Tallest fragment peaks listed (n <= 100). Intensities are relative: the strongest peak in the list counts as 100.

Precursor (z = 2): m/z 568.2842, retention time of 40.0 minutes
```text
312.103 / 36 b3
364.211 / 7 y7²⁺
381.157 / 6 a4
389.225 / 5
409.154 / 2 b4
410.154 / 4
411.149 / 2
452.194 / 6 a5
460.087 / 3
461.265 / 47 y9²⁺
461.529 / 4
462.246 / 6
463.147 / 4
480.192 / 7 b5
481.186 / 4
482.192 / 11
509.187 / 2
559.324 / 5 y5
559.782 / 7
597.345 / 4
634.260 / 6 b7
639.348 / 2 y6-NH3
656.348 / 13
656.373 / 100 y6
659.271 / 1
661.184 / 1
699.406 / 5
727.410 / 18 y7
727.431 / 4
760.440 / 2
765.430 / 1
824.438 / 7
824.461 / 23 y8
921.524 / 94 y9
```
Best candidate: C[+39.9949]APPAPGLVDR, favoured, 75%; alternatively anything else, outside chance, 25%
Measured neutral mass: 1134.554 Da

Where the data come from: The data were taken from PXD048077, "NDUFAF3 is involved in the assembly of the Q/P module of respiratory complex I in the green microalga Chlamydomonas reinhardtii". Origin (species): Chlamydomonas reinhardtii. Recorded for this sample: material: purified mitochondria; extract: immunoprecipitation eluate. The protease used was trypsin. Spectra were acquired on Q Exactive.